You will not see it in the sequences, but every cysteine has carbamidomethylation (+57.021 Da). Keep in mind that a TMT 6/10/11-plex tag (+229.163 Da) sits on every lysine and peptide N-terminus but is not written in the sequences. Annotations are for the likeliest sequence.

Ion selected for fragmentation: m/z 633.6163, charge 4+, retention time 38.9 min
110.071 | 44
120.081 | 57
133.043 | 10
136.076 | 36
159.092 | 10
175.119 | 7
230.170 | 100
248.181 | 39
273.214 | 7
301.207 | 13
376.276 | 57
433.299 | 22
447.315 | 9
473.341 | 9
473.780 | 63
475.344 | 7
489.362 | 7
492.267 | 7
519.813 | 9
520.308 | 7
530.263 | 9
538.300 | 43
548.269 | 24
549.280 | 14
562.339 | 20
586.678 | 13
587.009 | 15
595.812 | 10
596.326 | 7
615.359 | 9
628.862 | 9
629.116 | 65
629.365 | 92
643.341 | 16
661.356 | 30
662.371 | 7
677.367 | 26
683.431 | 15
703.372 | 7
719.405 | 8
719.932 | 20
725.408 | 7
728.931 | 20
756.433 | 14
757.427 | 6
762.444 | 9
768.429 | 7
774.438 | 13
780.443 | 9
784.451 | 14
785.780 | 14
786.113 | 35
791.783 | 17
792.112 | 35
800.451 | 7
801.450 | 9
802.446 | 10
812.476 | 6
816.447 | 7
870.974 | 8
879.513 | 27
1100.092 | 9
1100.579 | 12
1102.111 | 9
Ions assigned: no ion series assigned
Match: not identified
Measured neutral mass: 2530.436 Da

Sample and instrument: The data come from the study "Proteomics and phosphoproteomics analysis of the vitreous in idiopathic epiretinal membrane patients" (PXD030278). The sample was obtained from Homo sapiens. Sample details: material: vitreous humor. The enzyme used for digestion was trypsin. Recorded with HCD fragmentation (instrument: Orbitrap Exploris 480).